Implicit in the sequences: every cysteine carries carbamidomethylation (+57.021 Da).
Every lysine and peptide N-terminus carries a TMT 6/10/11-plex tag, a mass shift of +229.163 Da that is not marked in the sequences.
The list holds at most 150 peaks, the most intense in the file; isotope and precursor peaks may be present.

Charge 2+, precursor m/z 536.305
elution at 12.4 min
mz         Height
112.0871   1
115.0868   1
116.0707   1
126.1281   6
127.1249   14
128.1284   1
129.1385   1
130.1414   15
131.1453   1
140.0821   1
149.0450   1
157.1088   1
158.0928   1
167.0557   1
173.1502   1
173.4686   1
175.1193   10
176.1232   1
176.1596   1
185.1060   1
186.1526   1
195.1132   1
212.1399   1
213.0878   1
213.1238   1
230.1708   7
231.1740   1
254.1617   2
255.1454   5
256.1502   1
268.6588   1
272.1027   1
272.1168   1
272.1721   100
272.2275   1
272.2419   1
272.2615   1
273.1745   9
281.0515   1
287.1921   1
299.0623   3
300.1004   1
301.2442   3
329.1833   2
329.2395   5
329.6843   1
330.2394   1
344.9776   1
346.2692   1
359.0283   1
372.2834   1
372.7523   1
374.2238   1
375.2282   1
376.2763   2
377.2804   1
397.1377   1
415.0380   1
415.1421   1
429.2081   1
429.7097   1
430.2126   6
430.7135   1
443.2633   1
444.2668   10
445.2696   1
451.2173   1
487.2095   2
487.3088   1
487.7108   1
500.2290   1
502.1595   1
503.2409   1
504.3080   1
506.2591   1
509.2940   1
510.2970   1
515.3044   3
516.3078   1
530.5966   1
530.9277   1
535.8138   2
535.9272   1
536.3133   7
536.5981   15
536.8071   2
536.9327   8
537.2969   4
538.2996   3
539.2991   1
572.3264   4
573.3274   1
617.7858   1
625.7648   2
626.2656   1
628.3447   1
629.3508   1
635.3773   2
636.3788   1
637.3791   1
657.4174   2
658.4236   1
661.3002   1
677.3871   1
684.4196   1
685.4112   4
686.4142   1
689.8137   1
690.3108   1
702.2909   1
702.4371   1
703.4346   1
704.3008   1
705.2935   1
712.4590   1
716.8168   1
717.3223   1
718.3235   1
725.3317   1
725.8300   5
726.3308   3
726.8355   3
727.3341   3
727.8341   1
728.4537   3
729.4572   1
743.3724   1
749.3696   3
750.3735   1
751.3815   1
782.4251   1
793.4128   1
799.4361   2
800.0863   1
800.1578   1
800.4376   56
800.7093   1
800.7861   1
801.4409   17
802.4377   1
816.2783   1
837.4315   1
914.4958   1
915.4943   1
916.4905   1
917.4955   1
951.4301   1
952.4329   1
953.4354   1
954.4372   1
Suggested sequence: VDAGLDPR (very high)
Elemental formula: C43[13C]4H79N12[15N]O15
Calculated monoisotopic mass: 1070.5923 Da
Bonds covered: 7 of 7
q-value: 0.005
From protein: AAA+ ATPase domain-containing protein (CHLRE_17g747247v5, A0A2K3CS49)
Marked peaks: 272.17 [y2], 800.44 [b6], 801.44 [b6 13C], 130.14 [tag reporter], 127.12 [tag reporter], 175.12 [y1], 444.27 [b2], 230.17 [intact tag], 126.13 [tag reporter], 329.24 [b1], 255.15 [y2-NH3], 572.33 [b4], 685.41 [b5], 301.24 [a1], 515.30 [b3], 254.16 [y2-H2O], 657.42 [a5], 445.27 [b2 13C], 686.41 [b5 13C], 128.13 [tag reporter], 158.09 [y1-NH3], 573.33 [b4 13C], 628.34 [y6], 487.31 [a3], 129.14 [tag reporter], 213.09 [int DP], 330.24 [b1 13C], 131.15 [tag reporter], 112.09 [Imm-R-NH3], 231.17 [intact tag 13C], 658.42 [a5 13C], 516.31 [b3 13C], 176.12 [y1 13C], 782.43 [b6-H2O], 157.11 [y1-H2O], 256.15 [y2-NH3 13C], 802.44 [b6 13C2], 743.37 [y7], 629.35 [y6 13C]

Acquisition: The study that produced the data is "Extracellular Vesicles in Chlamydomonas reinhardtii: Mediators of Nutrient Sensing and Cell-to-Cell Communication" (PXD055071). The sample is from Chlamydomonas reinhardtii. Experimental condition: material: extracellular vesicles from culture medium. The protein sample was treated with trypsin for digestion. How were the spectra acquired? On Orbitrap Fusion, using HCD.